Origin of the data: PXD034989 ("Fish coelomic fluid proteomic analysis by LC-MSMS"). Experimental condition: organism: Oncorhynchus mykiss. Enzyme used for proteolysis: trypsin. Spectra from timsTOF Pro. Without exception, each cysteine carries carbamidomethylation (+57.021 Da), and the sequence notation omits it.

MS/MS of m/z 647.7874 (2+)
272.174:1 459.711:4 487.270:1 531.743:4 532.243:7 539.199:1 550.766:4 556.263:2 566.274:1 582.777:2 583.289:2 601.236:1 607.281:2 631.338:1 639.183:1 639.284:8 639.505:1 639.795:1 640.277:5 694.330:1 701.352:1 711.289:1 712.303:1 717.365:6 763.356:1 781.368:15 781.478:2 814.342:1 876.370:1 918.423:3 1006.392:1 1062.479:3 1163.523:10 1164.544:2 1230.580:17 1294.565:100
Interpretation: MTGSHSQFM[Oxidation]PR
How sure: 99%
Mods: oxidation on M9
Theoretical neutral mass: 1293.5594 Da
Precursor error: +0.6 ppm
Matched intensity: 75%
Backbone bonds with an ion: 8 of 10
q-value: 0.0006
Neutral mass: 1293.560 Da
Peak annotations: 272.174 [y2], 459.711 [y7^2], 531.743 [y9^2], 566.274 [y4], 601.236 [b6], 639.284 [p-NH3^2], 694.330 [y5], 711.289 [b7-H2O], 717.365 [y6-CH4SO], 763.356 [y6-H2O], 781.368 [y6], 876.370 [b8], 918.423 [y7], 1006.392 [b9-NH3], 1062.479 [y9], 1163.523 [y10], 1294.565 [p]